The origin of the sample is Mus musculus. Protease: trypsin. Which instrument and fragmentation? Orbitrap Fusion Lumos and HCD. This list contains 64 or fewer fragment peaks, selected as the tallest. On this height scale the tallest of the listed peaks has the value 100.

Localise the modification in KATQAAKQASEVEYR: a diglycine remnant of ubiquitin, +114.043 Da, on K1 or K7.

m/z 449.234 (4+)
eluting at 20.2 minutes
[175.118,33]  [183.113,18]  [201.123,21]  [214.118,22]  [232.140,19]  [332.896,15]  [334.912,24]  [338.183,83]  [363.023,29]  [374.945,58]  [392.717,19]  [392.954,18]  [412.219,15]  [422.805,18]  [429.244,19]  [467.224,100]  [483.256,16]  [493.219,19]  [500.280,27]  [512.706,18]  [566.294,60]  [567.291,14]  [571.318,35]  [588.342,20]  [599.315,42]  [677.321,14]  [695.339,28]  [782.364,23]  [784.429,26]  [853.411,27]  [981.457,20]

Localized to K7: KATQAAK[+114.0429]QASEVEYR. The site that agrees with b4 at 429.244, b5 at 500.280 and b6 at 571.318 is K7 and not K1.

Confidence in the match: 99%
Interpreted peaks: 175.118 = y1 | 338.183 = y2 | 467.224 = y3 | 566.294 = y4 | 695.339 = y5 | 782.364 = y6 | 853.411 = y7 | 981.457 = y8 | 429.244 = b4 | 500.280 = b5 | 571.318 = b6 | 677.321 = y5-H2O | 183.113 = b2-NH3 | 412.219 = b4-NH3 | 483.256 = b5-NH3